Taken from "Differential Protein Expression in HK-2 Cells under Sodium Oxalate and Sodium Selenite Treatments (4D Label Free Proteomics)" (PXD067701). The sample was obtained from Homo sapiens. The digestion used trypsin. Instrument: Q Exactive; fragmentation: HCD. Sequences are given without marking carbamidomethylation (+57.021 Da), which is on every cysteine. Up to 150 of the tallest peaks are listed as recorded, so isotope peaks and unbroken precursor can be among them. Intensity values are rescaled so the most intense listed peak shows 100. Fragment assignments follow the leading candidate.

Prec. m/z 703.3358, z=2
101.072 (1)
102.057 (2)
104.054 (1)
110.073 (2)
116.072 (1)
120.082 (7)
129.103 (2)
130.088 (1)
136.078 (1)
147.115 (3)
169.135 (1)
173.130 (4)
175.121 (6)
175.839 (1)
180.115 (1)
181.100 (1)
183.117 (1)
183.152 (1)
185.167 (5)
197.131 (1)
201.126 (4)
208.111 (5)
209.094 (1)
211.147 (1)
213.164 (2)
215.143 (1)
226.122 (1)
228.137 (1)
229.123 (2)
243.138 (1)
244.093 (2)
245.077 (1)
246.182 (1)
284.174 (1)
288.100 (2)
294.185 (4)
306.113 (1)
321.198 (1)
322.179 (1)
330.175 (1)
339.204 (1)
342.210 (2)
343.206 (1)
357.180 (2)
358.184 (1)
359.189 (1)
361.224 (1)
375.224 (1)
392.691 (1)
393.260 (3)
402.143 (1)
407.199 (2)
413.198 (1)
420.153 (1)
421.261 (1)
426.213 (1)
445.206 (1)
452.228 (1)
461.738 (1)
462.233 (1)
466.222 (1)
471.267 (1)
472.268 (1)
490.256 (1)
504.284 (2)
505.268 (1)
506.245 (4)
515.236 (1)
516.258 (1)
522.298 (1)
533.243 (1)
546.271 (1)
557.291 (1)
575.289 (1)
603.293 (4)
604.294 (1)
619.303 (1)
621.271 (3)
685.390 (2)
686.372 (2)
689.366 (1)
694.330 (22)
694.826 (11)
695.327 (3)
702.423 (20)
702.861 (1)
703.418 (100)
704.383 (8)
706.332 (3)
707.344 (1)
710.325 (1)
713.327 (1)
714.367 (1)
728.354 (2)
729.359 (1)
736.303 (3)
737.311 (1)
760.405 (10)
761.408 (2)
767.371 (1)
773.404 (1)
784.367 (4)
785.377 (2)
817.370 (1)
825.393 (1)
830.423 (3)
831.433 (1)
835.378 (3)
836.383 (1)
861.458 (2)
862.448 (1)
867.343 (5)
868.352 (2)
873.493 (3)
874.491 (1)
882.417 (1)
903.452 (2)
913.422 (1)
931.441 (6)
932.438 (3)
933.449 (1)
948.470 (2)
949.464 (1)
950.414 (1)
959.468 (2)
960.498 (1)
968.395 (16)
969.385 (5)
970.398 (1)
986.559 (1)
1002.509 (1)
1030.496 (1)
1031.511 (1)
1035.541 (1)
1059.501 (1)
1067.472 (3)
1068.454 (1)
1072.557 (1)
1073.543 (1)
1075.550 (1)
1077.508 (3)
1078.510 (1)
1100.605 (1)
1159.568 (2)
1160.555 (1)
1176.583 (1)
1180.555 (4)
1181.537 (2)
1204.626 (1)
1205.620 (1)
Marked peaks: 175.121 -> y1 | 506.245 -> y4 | 621.271 -> y5 | 736.303 -> y6 | 867.343 -> y7 | 968.395 -> y8 | 1067.472 -> y9 | 1180.555 -> y10 | 226.122 -> b2 | 339.204 -> b3 | 208.111 -> b2-H2O | 209.094 -> b2-NH3 | 321.198 -> b3-H2O | 322.179 -> b3-NH3 | 522.298 -> b5-NH3 | 882.417 -> b8-H2O | 101.072 -> a1 | 694.330 -> p-H2O++ | 102.057 -> Imm-E | 104.054 -> Imm-M | 694.826 -> p-H2O++ isotope | 695.327 -> p-H2O++ 2nd isotope | 737.311 -> y6 isotope | 868.352 -> y7 isotope
Proposed peptide: QPLVTMDDAMER, confident
Modifications: none | Calculated mass: 1404.6377 Da | Precursor error: +13.7 ppm | Cleavages seen: 8 of 11 | Protein match: Sterol-4-alpha-carboxylate 3-dehydrogenase, decarboxylating (NSDHL, Q15738) | Location: 350-361 | Protein's organism: Homo sapiens | Termini: one end was not made by the enzyme | Order not fixed by the main ion series: Q1-P2, A9-E11